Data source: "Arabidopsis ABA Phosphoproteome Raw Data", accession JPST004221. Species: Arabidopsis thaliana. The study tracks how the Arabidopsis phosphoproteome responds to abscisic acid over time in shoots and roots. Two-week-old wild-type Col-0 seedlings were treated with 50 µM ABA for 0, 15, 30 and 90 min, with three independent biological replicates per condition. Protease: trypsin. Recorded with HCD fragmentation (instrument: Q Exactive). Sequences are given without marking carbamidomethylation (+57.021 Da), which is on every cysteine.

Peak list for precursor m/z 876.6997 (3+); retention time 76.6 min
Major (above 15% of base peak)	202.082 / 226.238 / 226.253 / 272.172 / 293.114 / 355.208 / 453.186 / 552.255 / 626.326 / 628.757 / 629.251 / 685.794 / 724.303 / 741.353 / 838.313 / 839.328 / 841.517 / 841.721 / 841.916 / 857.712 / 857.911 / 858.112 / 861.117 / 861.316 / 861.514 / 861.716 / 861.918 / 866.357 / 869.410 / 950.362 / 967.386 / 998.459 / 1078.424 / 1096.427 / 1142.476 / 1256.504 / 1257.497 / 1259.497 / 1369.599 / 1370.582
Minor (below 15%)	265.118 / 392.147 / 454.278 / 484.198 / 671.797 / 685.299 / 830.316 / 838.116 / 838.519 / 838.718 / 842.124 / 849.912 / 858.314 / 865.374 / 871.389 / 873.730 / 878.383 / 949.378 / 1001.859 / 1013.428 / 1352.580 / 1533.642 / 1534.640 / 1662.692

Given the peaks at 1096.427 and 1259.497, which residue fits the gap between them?
The gap equals 163.070 and corresponds to tyrosine (Y), which has a residue mass of 163.063.

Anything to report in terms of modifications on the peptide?
The answer is yes: phosphorylation on T19.

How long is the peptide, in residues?
It contains 21 residues.

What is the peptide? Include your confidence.
#1 SNYDKEQFEDLYEQDGDVT[Phospho]PR, confident, 99%

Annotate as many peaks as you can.
202.082  b2
265.118  YE-CO internal
272.172  y2
293.114  YE internal
355.208  y3-H3PO4
392.147  FED internal
453.186  y3
454.278  y4-H3PO4
484.198  y8^2
552.255  y4
626.326  y6-H3PO4
628.757  b10^2
685.299  b11^2
685.794  b11^2 M+1
724.303  y6
741.353  y7-H3PO4
839.328  y7
865.374  b7
869.410  y8-H3PO4
949.378  y8-H2O
950.362  y8-NH3
967.386  y8
998.459  y9-H3PO4
1078.424  y9-H2O
1096.427  y9
1256.504  b10
1259.497  y10
1369.599  b11

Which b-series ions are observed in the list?
b2, b7, b10 and b11.

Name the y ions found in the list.
y2, y3, y4, y6, y7, y8, y9 and y10.

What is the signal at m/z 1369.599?
Peak at m/z 1369.599, assigned b11: the first 11 residues (SNYDKEQFEDL), charge 1+.

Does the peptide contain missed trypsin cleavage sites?
Yes: after K5 (1 in all).